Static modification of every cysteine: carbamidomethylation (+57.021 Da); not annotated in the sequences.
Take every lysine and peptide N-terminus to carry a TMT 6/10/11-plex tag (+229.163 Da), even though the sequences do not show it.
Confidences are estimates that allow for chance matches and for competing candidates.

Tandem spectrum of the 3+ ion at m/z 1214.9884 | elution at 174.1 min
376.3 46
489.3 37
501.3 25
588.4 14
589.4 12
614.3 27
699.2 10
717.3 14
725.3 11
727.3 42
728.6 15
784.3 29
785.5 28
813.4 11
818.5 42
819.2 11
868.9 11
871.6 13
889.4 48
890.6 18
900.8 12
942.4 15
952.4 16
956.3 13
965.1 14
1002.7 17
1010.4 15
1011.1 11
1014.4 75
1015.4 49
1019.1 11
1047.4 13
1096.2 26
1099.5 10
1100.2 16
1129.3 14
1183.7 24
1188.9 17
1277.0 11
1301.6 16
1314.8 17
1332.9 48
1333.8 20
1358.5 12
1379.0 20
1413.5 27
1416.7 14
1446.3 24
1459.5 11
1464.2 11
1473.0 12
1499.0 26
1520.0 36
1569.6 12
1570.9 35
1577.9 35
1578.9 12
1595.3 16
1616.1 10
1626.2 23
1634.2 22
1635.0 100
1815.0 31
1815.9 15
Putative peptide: EAALLGPACASDLANMNVGLLGSGELATEVLK
How sure: 0.99
PTMs: only the fixed ones
Formula: C152[13C]8H270N38[15N]2O51S2
Calculated monoisotopic mass: 3641.9414 Da
Mass error: +0.5 ppm
Source protein: Ubiquitin-activating enzyme E1 1 (PAPYR_7230, A0ABQ8UG07)
Residues: 379-410
Precursor neutral mass: 3641.943 Da
Order taken from the database: E1-A3, P7-A8, C9-A10, S11-L13, A14-M16, G19-L20, G22-S23, G24-E25
What each peak is:
mz,ion
376.3,y1
489.3,y2
501.3,b3
588.4,y3
614.3,b4
717.3,y4
727.3,b5
784.3,b6
818.5,y5
871.6,y6-H2O
889.4,y6
890.6,y6 isotope
952.4,b8
965.1,b17++
1002.7,y7
1014.4,b18++
1099.5,b20++
1183.7,b10
1188.9,y9
1314.8,y11-H2O
1332.9,y11
1333.8,y11 isotope
1413.5,b27++
1464.2,b28++
1499.0,b13
1577.9,b30++
1616.1,y14
1815.0,b16
1815.9,b16 isotope

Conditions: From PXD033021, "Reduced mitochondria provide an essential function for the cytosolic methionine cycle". Taxon: Paratrimastix pyriformis. The sample: material: cells; tmt channels: differential centrifugation subcellular fractions (LOPIT). The enzyme used for digestion was trypsin. Mass spectrometer Orbitrap Fusion, fragmentation CID. The fragment scans are low resolution (about ±0.5 m/z).